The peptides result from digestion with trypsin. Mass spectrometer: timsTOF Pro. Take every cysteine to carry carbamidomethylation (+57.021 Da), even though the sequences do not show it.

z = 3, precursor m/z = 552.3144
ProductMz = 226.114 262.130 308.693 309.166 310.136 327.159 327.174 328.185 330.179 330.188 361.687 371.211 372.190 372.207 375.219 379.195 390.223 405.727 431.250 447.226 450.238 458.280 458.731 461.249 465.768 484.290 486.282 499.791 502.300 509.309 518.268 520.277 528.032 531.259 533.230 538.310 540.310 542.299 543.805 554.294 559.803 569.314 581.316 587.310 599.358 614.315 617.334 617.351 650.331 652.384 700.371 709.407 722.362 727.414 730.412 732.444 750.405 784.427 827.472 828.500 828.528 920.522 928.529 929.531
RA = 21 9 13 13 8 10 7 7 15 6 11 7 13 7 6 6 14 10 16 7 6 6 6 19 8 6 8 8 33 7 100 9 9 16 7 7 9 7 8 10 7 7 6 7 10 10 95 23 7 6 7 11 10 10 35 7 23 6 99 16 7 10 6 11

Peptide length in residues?
Residue count: 15.

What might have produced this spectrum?
QIFIPQTPLVGSAQR
Confidence: 0.99
Not ruled out: none in contention

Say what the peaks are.
m/z 309.166: y6++
m/z 371.211: b3-H2O+
m/z 372.190: b3-NH3+
m/z 405.727: y8-NH3++
m/z 461.249: y4+
m/z 484.290: b4-H2O+
m/z 502.300: b4+
m/z 518.268: y5+
m/z 520.277: y10-NH3++
m/z 599.358: b5+
m/z 617.334: y6+
m/z 709.407: b6-H2O+
m/z 727.414: b6+
m/z 730.412: y7+
m/z 827.472: y8+
m/z 928.529: y9+

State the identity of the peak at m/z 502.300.
The ion observed at m/z 502.300 is b4+. It represents the first 4 residues (QIFI), charge 1+.

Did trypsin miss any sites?
Zero missed sites.